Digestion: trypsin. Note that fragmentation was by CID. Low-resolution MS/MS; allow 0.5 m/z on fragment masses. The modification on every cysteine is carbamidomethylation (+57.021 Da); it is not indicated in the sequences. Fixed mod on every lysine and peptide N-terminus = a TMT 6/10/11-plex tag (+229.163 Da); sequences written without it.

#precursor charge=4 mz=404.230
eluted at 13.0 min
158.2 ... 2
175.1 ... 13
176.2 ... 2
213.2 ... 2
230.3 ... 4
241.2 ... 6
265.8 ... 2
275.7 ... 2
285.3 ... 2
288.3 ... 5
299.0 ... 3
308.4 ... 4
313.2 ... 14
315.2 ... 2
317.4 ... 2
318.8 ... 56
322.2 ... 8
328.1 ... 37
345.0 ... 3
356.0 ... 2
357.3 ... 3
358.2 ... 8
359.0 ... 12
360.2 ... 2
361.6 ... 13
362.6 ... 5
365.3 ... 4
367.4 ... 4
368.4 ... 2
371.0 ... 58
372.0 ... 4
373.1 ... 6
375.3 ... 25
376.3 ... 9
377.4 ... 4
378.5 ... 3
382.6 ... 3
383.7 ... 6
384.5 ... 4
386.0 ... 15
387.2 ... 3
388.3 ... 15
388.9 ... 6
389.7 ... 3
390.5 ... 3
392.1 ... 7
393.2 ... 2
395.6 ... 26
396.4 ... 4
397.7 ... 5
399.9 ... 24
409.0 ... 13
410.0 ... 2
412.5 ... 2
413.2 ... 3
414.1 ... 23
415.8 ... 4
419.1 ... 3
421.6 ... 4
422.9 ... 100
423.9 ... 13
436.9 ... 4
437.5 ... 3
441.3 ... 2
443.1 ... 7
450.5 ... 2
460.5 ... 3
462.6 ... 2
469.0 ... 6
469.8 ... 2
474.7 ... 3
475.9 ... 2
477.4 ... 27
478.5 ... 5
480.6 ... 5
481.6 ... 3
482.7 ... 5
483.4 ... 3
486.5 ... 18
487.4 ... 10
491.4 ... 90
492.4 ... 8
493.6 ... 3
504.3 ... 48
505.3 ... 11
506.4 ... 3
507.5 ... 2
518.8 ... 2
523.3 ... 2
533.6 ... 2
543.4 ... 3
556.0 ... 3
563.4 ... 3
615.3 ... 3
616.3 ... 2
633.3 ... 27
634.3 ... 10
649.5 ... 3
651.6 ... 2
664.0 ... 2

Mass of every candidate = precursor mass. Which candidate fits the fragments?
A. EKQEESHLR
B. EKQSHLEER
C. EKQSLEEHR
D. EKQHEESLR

(D)

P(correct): 0.99
Assigned peaks: 175.1 y(1), 288.3 y(2), 328.1 b(4)^3+, 371.0 b(5)^3+, 375.3 y(3), 376.3 y(3) isotope, 386.0 y(6)^2+, 399.9 p-H2O^4+, 422.9 b(3)^2+, 491.4 b(4)^2+, 504.3 y(4), 505.3 y(4) isotope, 633.3 y(5), 634.3 y(5) isotope